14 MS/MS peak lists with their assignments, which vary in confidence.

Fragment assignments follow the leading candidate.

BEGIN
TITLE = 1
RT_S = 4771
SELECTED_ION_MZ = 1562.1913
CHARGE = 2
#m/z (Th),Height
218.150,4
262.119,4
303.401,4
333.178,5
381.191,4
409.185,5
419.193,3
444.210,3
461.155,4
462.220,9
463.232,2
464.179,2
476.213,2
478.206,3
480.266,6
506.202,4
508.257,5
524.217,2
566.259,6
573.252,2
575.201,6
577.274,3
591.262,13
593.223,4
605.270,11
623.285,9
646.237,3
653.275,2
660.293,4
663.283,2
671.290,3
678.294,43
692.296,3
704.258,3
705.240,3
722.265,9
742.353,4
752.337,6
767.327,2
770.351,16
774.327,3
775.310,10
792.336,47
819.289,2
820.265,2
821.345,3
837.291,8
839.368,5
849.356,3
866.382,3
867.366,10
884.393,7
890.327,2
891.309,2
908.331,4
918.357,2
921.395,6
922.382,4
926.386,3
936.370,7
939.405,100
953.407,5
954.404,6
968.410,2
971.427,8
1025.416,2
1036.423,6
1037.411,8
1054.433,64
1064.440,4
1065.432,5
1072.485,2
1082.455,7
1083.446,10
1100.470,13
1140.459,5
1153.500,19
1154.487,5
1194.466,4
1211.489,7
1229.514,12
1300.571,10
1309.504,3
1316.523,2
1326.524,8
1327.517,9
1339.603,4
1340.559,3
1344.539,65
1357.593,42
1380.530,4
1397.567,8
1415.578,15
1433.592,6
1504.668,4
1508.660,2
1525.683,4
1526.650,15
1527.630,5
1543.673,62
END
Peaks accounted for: 262.12: b3, 409.19: b4, 508.26: b5, 623.29: b6, 770.35: b7, 884.39: b8, 971.43: b9, 1100.47: b10, 1229.51: b11, 1344.54: b12, 1415.58: b13, 1543.67: b14, 605.27: b6-18, 752.34: b7-18, 866.38: b8-18, 867.37: b8-17, 954.40: b9-17, 1082.46: b10-18, 1083.45: b10-17, 1326.52: b12-18, 1327.52: b12-17, 1397.57: b13-18, 1526.65: b14-17, 381.19: a4, 742.35: a7, 419.19: int. GFVD, 444.21: int. EDAK, 461.16: int. SEED, 464.18: int. DFNS, 476.21: int. VDFN
Rank 1: GFGFVDFNSEEDAKAAKEAMEDGEIDGN(+0.98)K picked at isotope +2 (0.60) or GFGFVDFNSEEDAKAAKEAMEDGEIDGNK picked at isotope +3 (0.30)
A deamidated peptide is hard to tell from a heavier isotope of the unmodified one.

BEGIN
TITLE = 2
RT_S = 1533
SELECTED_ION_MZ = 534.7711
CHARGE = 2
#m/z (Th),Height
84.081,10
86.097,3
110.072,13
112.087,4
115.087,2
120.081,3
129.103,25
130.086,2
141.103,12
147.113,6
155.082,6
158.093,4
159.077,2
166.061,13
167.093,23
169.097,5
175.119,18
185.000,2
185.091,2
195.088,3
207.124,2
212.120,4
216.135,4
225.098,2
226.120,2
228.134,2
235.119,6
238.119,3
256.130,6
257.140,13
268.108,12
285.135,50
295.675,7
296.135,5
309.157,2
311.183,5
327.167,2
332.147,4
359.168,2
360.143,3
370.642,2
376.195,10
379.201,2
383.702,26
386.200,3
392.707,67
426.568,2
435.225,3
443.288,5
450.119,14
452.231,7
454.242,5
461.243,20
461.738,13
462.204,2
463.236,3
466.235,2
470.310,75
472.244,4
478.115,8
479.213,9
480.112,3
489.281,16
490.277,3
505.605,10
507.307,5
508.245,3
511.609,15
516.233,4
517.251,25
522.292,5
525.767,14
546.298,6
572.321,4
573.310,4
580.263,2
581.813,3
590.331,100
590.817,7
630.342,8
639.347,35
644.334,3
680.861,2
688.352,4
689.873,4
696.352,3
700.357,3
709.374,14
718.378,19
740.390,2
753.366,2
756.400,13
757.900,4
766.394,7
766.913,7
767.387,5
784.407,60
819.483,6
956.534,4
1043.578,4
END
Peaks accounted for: 175.12: y1, 376.20: y4, 489.28: y5, 590.33: y6, 784.41: y7, 392.71: y7^2, 285.14: b2, 479.21: b3, 580.26: b4, 158.09: y1-17, 359.17: y4-17, 572.32: y6-18, 766.39: y7-18, 767.39: y7-17, 383.70: y7-18^2, 452.23: y8-18^2, 257.14: a2, 525.77: precursor-18^2, 228.13: int. IGG, 296.14: int. H(+57.02)T, 332.15: int. HH(+57.02), 86.10: immonium L/I, 110.07: immonium H, 112.09: immonium R-17, 120.08: immonium F
Rank 1: FHH(+57.02)TIGGSR (0.90)
Error: +1.5 ppm
Cleavages seen: 5 of 8
Order taken from the database: F1-H2, G6-S8

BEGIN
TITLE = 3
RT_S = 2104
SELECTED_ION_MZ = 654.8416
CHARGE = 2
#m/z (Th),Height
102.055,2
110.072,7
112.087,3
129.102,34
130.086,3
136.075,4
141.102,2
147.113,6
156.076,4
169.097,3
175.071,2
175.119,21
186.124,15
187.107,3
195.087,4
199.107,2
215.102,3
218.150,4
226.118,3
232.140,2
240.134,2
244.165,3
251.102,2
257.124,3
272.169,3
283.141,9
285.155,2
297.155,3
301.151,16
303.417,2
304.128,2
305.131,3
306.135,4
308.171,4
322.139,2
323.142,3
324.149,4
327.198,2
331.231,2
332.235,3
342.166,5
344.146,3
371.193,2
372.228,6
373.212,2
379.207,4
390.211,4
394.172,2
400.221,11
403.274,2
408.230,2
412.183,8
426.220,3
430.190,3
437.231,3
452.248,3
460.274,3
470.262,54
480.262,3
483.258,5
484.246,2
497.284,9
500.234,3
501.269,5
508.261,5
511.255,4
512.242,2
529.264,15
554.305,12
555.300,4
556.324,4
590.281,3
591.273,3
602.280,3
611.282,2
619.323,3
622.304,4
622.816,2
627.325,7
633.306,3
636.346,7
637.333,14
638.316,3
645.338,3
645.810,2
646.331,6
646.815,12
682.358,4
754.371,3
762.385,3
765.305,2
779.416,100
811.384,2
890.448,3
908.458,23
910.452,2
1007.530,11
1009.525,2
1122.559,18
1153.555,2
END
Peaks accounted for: 175.12: y1, 232.14: y2, 497.28: y5, 554.31: y6, 682.36: y7, 779.42: y8, 390.21: y8^2, 1007.53: y10, 1122.56: y11, 186.12: b2, 301.15: b3, 400.22: b4, 529.26: b5, 754.37: b7, 811.38: b8, 908.46: b9, 480.26: y5-17, 762.39: y8-17, 169.10: b2-17, 283.14: b3-18, 511.26: b5-18, 512.24: b5-17, 890.45: b9-18, 501.27: a5, 645.34: precursor-18^2, 187.11: int. DV-28, 215.10: int. DV, 226.12: int. PQ, 344.15: int. DVE, 412.18: int. EPQG, 102.06: immonium E, 112.09: immonium R-17
Rank 1: GKDVEPQGPPAGR picked at isotope +1 (0.99)
Cleavages seen: 10 of 12
Order taken from the database: G1-K2, P10-A11

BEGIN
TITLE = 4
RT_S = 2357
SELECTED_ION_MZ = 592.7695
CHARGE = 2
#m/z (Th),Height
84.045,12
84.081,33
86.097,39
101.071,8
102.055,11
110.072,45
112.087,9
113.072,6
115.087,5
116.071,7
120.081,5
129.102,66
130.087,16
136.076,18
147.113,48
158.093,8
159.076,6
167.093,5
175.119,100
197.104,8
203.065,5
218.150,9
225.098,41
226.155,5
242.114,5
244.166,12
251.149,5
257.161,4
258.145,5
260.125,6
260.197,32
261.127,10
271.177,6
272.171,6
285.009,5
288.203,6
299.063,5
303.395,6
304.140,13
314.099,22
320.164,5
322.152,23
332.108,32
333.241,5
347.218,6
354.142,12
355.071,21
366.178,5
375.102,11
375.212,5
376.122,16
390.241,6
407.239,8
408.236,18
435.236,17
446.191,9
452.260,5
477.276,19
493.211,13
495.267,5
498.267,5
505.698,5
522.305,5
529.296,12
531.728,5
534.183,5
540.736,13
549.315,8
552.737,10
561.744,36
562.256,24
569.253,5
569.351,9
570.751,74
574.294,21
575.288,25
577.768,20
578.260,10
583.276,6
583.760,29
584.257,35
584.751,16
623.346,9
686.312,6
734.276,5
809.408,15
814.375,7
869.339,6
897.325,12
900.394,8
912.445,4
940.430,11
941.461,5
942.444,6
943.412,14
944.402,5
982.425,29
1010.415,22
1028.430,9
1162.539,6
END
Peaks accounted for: 175.12: y1, 288.20: y2, 522.31: y4, 623.35: y5, 809.41: y7, 225.10: b2, 376.12: b3, 734.28: b7, 897.33: b8, 1010.42: b9, 158.09: y1-17, 271.18: y2-17, 942.44: y8-18, 943.41: y8-17, 540.74: y9-17^2, 197.10: a2, 869.34: a8, 982.43: a9, 583.76: precursor-18^2, 584.26: precursor-17^2, 84.05: immonium E-18, 86.10: immonium L/I, 102.06: immonium E, 110.07: immonium H, 112.09: immonium R-17, 136.08: immonium Y
Rank 1: SHEGETAYIR plus a sodium ion in place of a proton (+21.982 Da), site not determined (0.90)

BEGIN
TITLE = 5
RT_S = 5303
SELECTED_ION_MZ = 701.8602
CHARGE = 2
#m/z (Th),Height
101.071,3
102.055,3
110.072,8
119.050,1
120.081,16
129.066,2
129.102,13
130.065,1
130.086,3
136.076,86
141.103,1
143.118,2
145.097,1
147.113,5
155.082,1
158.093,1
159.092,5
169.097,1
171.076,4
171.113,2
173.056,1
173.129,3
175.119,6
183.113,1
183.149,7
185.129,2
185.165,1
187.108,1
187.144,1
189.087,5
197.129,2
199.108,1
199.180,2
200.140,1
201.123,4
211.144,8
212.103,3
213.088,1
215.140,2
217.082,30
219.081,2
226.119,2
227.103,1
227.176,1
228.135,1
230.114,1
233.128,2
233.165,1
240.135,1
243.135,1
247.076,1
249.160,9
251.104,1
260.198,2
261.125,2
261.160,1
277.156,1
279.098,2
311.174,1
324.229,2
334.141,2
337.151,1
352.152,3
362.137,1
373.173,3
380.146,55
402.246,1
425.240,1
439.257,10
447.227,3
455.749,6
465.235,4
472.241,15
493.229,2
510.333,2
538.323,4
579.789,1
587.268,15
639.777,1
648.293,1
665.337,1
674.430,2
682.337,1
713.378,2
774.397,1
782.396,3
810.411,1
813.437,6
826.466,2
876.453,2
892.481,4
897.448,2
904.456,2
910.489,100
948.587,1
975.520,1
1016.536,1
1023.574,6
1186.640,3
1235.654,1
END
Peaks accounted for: 147.11: y1, 373.17: y3, 472.24: y4, 587.27: y5, 813.44: y7, 910.49: y8, 455.75: y8^2, 1023.57: y9, 1186.64: y10, 217.08: b2, 380.15: b3, 493.23: b4, 129.10: y1-18, 130.09: y1-17, 240.14: y2-18, 682.34: y6-18, 892.48: y8-18, 362.14: b3-18, 189.09: a2, 352.15: a3, 465.24: a4, 183.15: int. IP-28, 199.18: int. LL-28, 211.14: int. IP, 227.18: int. LL, 249.16: int. YI-28, 251.10: int. DY-28, 277.16: int. YI, 279.10: int. DY, 324.23: int. IPL, 439.26: int. PLLD, 538.32: int. PLLDV, 136.08: immonium Y
Rank 1: TDYIPLLDVDE(-18.01)K (0.80) or TDYIPLLDVD(-18.01)EK (0.10)
Positional isomers that this scan does not fully resolve.

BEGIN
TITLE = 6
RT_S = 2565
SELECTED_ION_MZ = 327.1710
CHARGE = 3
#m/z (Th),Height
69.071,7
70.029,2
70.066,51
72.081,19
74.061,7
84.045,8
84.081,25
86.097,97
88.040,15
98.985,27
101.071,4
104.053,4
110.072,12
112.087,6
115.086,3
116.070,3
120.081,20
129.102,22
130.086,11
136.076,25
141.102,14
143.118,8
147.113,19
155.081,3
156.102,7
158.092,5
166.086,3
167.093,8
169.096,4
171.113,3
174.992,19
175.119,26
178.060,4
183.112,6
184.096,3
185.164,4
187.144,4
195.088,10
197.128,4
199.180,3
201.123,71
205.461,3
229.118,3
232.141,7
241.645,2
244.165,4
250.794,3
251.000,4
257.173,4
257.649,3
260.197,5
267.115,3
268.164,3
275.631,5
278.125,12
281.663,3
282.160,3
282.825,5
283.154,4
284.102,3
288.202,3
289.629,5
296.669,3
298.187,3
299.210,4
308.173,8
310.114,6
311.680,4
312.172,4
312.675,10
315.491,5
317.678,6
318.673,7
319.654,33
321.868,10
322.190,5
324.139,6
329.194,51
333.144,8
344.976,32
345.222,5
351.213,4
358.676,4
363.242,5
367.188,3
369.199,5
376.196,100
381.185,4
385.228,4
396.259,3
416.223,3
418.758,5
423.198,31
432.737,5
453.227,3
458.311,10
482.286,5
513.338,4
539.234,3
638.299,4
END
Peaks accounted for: 175.12: y1, 232.14: y2, 329.19: y3, 638.30: y5, 319.65: y5^2, 376.20: y6^2, 432.74: y7^2, 229.12: b2, 158.09: y1-17, 367.19: y6-18^2, 88.04: a1, 201.12: a2, 155.08: int. PG, 308.17: int. IH(+57.02), 310.11: int. H(+57.02)D, 423.20: int. IH(+57.02)D, 70.07: immonium P, 86.10: immonium L/I, 110.07: immonium H, 112.09: immonium R-17
Rank 1: DIIH(+57.02)DPGR (0.55) or DIIHD(+57.02)PGR (0.20)
Positional isomers that this scan does not fully resolve.

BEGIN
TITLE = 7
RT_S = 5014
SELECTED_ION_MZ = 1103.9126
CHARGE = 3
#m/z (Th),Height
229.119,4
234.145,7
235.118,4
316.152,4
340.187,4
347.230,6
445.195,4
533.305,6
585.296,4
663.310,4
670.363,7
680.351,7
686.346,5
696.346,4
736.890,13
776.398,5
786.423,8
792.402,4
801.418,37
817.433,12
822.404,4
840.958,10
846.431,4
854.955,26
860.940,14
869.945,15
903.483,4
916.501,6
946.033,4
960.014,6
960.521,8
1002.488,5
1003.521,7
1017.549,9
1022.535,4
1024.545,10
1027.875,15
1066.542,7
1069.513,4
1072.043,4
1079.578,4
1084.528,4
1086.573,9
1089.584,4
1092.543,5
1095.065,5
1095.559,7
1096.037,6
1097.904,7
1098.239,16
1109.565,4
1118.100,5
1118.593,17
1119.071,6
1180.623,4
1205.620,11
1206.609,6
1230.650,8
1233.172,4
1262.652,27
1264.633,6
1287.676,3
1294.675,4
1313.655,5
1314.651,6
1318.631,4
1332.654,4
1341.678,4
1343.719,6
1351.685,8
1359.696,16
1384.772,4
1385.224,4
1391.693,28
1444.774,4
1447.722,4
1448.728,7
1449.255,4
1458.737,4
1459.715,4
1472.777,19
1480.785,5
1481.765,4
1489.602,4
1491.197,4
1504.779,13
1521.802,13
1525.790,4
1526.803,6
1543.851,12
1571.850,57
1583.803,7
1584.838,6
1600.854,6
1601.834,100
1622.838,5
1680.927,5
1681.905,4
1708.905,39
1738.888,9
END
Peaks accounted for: 533.31: y5, 670.36: y6, 817.43: y7, 916.50: y8, 1017.55: y9, 1118.59: y10, 1205.62: y11, 1262.65: y12, 1391.69: y13, 696.35: y13^2, 1504.78: y14, 1601.83: y15, 801.42: y15^2, 1738.89: y16, 869.95: y16^2, 1027.88: y28^3, 229.12: b2, 316.15: b3, 1002.49: b9, 1359.70: b12, 680.35: b12^2, 1472.78: b13, 736.89: b13^2, 1571.85: b14, 786.42: b14^2, 1708.91: b15, 854.96: b15^2, 903.48: b16^2, 1024.55: b18^2, 860.94: y16-18^2, 1341.68: b12-18, 1444.77: a13, 1543.85: a14, 1097.90: precursor-18^3, 1098.24: precursor-17^3, 235.12: int. HP, 340.19: int. PIE
Rank 1: LN(+0.98)SVQSSERPLFLVHPIEGSTTVFHSLASR (0.90)
Error: +0.2 ppm
Cleavages seen: 17 of 29
Order taken from the database: L1-N2, V4-R9, P10-F12, S26-R30

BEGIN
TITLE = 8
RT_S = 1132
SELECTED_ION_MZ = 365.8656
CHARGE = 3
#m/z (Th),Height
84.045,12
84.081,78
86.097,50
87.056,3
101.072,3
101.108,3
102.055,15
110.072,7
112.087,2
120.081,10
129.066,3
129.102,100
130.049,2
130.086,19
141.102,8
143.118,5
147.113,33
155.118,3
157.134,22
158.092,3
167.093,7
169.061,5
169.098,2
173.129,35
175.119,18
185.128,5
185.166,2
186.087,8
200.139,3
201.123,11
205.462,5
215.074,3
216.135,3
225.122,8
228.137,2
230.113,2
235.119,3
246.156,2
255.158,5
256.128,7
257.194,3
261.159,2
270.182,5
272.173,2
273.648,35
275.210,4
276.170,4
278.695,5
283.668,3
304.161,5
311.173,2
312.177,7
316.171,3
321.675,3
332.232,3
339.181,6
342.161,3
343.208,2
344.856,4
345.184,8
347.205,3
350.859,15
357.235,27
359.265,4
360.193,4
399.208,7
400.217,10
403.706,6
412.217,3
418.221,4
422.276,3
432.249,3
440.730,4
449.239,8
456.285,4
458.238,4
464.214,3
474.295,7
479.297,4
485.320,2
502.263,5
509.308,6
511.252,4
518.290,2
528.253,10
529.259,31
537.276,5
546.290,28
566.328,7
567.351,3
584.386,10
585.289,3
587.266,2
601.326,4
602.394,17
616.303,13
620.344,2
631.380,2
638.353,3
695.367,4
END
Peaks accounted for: 147.11: y1, 275.21: y2, 422.28: y3, 509.31: y4, 255.16: y4^2, 638.35: y5, 412.22: y7^2, 458.24: b4, 129.10: y1-18, 130.09: y1-17, 246.16: y4-18^2, 620.34: y5-18, 403.71: y7-17^2, 256.13: b2-17, 360.19: precursor-17^3, 84.05: immonium E-18, 84.08: immonium K-17, 101.07: immonium Q, 101.11: immonium K, 102.06: immonium E, 120.08: immonium F
Rank 1: (+57.02)-SKGQESFKK (0.15) or SKGQE(+57.02)SFKK (0.10) or SK(+57.02)GQESFKK (0.05)
Positional isomers that this scan does not fully resolve.

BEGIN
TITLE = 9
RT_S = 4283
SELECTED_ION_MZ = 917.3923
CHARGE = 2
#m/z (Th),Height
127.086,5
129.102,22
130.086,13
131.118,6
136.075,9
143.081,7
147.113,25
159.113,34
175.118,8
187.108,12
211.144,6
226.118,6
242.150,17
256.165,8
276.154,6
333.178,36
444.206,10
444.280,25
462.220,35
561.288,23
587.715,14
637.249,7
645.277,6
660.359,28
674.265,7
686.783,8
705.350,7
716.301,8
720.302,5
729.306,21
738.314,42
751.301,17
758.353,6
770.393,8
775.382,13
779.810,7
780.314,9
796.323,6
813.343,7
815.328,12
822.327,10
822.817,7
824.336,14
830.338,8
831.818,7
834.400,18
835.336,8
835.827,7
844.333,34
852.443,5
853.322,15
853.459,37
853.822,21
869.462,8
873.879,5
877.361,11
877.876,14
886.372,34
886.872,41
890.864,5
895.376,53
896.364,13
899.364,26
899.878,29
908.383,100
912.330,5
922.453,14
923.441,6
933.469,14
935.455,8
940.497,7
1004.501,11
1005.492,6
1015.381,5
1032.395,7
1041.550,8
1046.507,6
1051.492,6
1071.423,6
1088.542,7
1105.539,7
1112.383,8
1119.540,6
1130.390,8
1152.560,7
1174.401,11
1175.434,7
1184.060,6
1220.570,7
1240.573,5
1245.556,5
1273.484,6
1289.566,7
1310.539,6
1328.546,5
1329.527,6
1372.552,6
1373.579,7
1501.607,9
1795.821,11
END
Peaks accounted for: 147.11: y1, 276.15: y2, 333.18: y3, 462.22: y4, 561.29: y5, 660.36: y6, 775.38: y7, 922.45: y8, 1289.57: y11, 645.28: y11^2, 738.31: y13^2, 824.34: y15^2, 873.88: y16^2, 187.11: b2, 912.33: b9, 1174.40: b11, 1273.48: b12, 1372.55: b13, 1501.61: b14, 129.10: y1-18, 130.09: y1-17, 444.21: y4-18, 758.35: y7-17, 1071.42: y9-18, 729.31: y13-18^2, 815.33: y15-18^2, 226.12: b3-18, 159.11: a2, 908.38: precursor-18^2
Rank 1: SVGDGETVEFDVVEGEK and a calcium ion in place of two protons (+37.947 Da), position not fixed by the fragments (0.90)

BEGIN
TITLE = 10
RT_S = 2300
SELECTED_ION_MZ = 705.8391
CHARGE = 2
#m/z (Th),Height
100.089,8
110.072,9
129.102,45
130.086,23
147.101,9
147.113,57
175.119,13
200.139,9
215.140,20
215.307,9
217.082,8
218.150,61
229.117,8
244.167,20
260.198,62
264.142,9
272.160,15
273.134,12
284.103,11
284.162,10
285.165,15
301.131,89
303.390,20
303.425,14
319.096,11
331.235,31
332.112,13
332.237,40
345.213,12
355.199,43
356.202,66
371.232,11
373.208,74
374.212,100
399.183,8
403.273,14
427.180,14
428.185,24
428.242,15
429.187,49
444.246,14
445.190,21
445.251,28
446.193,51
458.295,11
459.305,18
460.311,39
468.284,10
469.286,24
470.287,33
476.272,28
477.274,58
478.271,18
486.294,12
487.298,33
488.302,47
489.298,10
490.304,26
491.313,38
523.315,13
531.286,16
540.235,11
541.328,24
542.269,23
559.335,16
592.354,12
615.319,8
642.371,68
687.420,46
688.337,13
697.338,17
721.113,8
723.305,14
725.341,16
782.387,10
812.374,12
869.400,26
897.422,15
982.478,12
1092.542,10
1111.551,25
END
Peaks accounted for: 147.11: y1, 260.20: y2, 540.24: y4, 725.34: y6, 812.37: y7, 869.40: y8, 982.48: y9, 301.13: b2, 429.19: b3, 542.27: b4, 129.10: y1-18, 130.09: y1-17, 371.23: y3-18, 1092.54: y10-18, 273.13: a2, 697.34: precursor-17^2, 110.07: immonium H
Rank 1: YHQIGSGKC(+47.98)EIK (0.85)
Error: +1.9 ppm
Cleavages seen: 8 of 11
Order taken from the database: Y1-H2, G7-K8, C9-E10

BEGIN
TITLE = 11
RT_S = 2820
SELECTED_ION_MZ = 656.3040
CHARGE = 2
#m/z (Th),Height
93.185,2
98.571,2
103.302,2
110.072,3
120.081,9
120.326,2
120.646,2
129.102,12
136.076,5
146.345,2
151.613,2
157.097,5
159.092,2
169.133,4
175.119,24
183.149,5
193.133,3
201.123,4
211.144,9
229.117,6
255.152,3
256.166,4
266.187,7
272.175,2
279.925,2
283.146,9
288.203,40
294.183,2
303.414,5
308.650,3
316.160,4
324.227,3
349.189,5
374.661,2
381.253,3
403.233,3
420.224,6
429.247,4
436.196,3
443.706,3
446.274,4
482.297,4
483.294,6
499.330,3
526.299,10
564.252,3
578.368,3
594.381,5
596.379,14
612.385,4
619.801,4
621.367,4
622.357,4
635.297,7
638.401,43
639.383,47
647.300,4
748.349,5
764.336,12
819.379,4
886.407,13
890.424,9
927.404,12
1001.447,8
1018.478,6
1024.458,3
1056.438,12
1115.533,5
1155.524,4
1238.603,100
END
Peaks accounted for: 175.12: y1, 436.20: y3, 564.25: y4, 635.30: y5, 764.34: y6, 927.40: y7, 1056.44: y8, 1155.52: y9, 157.10: b2, 256.17: b3, 748.35: b7, 129.10: a2, 647.30: precursor-18^2, 136.08: immonium Y
Rank 1: GVVEYEAQC(+71.04)SR (0.70)

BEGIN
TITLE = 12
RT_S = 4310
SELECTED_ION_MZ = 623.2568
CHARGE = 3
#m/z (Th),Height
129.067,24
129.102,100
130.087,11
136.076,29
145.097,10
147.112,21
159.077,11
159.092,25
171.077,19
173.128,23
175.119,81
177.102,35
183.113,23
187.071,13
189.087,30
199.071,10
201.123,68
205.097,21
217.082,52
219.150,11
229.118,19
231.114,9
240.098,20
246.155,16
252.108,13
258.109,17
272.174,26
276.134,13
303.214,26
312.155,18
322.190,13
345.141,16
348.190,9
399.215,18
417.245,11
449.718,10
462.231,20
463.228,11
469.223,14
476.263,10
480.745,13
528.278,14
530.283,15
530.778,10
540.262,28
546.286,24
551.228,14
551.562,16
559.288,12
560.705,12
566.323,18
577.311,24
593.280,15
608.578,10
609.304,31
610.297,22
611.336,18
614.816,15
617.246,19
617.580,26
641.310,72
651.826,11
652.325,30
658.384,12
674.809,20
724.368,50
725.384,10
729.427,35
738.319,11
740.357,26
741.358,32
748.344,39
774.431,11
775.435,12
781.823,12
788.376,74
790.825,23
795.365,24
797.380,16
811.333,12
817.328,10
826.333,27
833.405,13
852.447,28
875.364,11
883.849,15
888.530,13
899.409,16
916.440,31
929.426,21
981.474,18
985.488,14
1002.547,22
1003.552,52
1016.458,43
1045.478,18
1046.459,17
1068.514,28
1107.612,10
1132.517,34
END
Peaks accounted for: 175.12: y1, 417.25: y3, 546.29: y4, 748.34: y6, 790.83: y14^2, 826.33: y15^2, 551.23: y15^3, 883.85: y16^2, 217.08: b2, 528.28: y4-18, 781.82: y14-18^2, 817.33: y15-18^2, 199.07: b2-18, 189.09: a2, 617.25: precursor-18^3, 617.58: precursor-17^3, 551.56: y15^3 M+1
Rank 1: TDASSASSFLDSDELER with a calcium ion in place of two protons (+37.947 Da) (unlocalised) (0.40)

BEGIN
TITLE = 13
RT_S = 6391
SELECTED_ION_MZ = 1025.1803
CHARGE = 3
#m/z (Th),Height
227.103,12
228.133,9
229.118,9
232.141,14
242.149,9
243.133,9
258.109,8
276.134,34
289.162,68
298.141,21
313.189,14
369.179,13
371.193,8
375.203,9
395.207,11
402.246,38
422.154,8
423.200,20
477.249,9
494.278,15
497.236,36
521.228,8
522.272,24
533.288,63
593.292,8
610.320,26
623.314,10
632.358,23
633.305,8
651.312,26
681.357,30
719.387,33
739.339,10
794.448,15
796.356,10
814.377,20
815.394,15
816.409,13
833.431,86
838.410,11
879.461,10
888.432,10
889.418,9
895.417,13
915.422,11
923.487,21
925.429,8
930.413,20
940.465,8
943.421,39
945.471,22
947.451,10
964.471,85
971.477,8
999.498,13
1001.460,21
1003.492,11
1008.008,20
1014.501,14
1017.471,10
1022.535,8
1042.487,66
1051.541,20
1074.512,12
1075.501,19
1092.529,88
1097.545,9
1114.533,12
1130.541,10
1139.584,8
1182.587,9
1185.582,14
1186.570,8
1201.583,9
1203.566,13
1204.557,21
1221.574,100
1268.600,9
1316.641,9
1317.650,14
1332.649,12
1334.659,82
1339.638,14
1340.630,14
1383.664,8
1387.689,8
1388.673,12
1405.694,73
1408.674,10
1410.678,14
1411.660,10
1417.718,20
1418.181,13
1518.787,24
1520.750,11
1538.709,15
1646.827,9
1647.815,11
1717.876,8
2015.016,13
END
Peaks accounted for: 232.14: y2, 289.16: y3, 402.25: y4, 533.29: y5, 632.36: y6, 719.39: y7, 833.43: y8, 964.47: y9, 1092.53: y10, 1221.57: y11, 1334.66: y12, 1405.69: y13, 1518.79: y14, 1646.83: y15, 1717.88: y16, 276.13: b3, 423.20: b4, 522.27: b5, 651.31: b6, 814.38: b7, 943.42: b8, 1042.49: b9, 816.41: y8-17, 947.45: y9-17, 1074.51: y10-18, 1075.50: y10-17, 1203.57: y11-18, 1204.56: y11-17, 1316.64: y12-18, 1387.69: y13-18, 1388.67: y13-17, 633.31: b6-18, 395.21: a4, 494.28: a5, 915.42: a8, 1014.50: a9, 228.13: int. LGG, 229.12: int. VE, 242.15: int. QL, 243.13: int. LE, 258.11: int. EQ, 313.19: int. AQL, 371.19: int. LEQ, 422.15: int. EYE, 521.23: int. VEYE, 1317.65: y12-18 M+1
Rank 1: GFAFVEYEVP(+15.99)EAAQLALEQMNSVMLGGR picked at isotope +1 (0.90)
Cleavages seen: 22 of 27
Order taken from the database: G1-A3, P10-A12, G27-R28

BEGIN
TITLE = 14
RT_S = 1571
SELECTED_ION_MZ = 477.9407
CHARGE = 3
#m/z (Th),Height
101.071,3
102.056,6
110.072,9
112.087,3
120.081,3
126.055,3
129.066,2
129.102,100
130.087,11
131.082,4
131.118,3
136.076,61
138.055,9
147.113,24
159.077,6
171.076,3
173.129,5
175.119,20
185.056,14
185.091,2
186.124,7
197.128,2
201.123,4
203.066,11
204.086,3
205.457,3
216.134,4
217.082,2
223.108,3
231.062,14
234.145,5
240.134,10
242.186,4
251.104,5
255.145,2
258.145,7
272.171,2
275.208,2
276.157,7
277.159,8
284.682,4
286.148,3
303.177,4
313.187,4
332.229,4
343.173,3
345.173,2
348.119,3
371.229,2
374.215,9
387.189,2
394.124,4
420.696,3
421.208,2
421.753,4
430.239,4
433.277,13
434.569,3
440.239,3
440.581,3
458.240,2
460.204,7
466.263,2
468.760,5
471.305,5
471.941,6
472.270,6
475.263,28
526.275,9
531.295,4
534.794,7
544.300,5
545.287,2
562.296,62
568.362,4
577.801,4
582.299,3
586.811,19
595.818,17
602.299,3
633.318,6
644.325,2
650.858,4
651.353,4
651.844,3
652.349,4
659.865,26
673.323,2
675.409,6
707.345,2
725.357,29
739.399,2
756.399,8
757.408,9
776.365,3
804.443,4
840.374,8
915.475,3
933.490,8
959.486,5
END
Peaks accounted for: 147.11: y1, 234.15: y2, 433.28: y4, 675.41: y6, 531.30: y10^2, 595.82: y11^2, 242.19: b2, 371.23: b3, 644.33: b6, 757.41: b7, 129.10: y1-18, 130.09: y1-17, 216.13: y2-18, 586.81: y11-18^2, 739.40: b7-18, 471.94: precursor-18^3, 102.06: immonium E
Rank 1: KLEADSLE(+14.02)VKASK (0.85)
Error: +1.5 ppm
Cleavages seen: 7 of 12
Order taken from the database: K1-L2, A4-S6, E8-V9, K10-A11

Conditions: Sampled organism(s): Homo sapiens. The study examines how H3.3K27M oncohistones drive CREB5/ID1 expression to sustain stem-like states in diffuse intrinsic pontine glioma (DIPG) cells, and how CREB5 works with the chromatin remodeler BRG1. This dataset is an anti-Flag immunoprecipitation mass spectrometry experiment in DIPG cells, comparing a Flag-tagged bait with an empty vector control. Proteins were subjected to digestion with trypsin. Note that the data were acquired on Q Exactive HF with HCD fragmentation.